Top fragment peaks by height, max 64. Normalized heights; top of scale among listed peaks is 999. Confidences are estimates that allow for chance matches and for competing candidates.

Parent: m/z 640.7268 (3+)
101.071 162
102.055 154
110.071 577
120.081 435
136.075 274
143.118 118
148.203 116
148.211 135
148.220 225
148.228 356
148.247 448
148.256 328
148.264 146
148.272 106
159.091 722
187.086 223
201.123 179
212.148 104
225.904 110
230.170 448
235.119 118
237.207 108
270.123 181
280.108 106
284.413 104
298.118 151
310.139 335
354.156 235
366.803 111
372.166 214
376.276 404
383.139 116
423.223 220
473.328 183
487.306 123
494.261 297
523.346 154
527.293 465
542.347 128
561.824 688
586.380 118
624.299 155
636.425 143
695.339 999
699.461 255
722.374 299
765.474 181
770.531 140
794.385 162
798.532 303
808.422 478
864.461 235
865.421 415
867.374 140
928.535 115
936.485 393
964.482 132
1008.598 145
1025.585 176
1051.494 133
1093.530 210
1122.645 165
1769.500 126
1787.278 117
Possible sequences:
1. K(+229.16)EVLVPPYELFK(+229.16) | 90%
2. (+229.16)-KEVLVPPYELFK(+229.16) | 5%
Formula: C88[13C]8H152N16[15N]2O22
Monoisotopic mass: 1919.1538 Da
Mass error: +2.5 ppm
Share of listed intensity explained: 28%
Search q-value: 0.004
Protein: NAD(P)(+)--arginine ADP-ribosyltransferase (ART4, A0ABI7ZUT4)
Organism: Felis catus
Observed mass: 1919.159 Da
Fragment assignments (best match):
101.071 162 ?
102.055 154 Imm-E
110.071 577 ?
120.081 435 Imm-F
136.075 274 Imm-Y
143.118 118 ?
148.203 116 ?
148.211 135 ?
148.220 225 ?
148.228 356 ?
148.247 448 ?
148.256 328 ?
148.264 146 ?
148.272 106 ?
159.091 722 ?
187.086 223 ?
201.123 179 ?
212.148 104 ?
225.904 110 ?
230.170 448 intact tag
235.119 118 ?
237.207 108 ?
270.123 181 ?
280.108 106 ?
284.413 104 ?
298.118 151 ?
310.139 335 ?
354.156 235 ?
366.803 111 ?
372.166 214 ?
376.276 404 y1
383.139 116 ?
423.223 220 ?
473.328 183 ?
487.306 123 b2
494.261 297 ?
523.346 154 y2
527.293 465 ?
542.347 128 ?
561.824 688 y7++
586.380 118 b3
624.299 155 ?
636.425 143 y3
695.339 999 ?
699.461 255 b4
722.374 299 ?
765.474 181 y4
770.531 140 a5
794.385 162 ?
798.532 303 b5
808.422 478 ?
864.461 235 ?
865.421 415 ?
867.374 140 ?
928.535 115 y5
936.485 393 ?
964.482 132 ?
1008.598 145 ?
1025.585 176 y6
1051.494 133 ?
1093.530 210 ?
1122.645 165 y7
1769.500 126 ?
1787.278 117 ?

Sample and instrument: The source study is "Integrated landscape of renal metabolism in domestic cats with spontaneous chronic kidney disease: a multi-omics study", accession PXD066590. The sample was prepared from Felis catus. Sample details: material: kidney medulla. The digesting enzyme was trypsin. Data were collected on Orbitrap Fusion Lumos.